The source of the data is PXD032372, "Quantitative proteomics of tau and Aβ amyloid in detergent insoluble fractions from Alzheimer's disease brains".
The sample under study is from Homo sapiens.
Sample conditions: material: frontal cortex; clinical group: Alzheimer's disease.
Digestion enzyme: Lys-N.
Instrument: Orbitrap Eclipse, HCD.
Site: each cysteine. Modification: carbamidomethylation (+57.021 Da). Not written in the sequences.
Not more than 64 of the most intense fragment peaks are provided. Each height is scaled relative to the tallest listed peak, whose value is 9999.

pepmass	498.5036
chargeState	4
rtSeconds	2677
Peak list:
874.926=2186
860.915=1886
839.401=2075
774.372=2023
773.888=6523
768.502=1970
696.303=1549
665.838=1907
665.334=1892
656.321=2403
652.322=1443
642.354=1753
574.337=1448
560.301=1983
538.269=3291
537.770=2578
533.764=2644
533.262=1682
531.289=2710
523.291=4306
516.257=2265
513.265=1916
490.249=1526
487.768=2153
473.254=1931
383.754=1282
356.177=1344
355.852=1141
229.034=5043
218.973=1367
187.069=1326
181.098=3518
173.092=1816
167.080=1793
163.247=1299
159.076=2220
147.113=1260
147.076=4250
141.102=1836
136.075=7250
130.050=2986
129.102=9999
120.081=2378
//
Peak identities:
m/z 130.050: y1-NH3
m/z 136.075: Imm-Y
m/z 147.076: y1
m/z 473.254: b9 2+
m/z 523.291: b5
m/z 537.770: b10 2+
m/z 538.269: b10 2+ M+1
m/z 656.321: b13-H2O 2+
m/z 665.334: b13 2+
m/z 665.838: b13 2+ M+1
Sequences that fit:
1. KIHGSGHVEEPASPLAAYQ, fairly high, 90%
Monoisotopic mass: 1989.9908 Da
Organism: Homo sapiens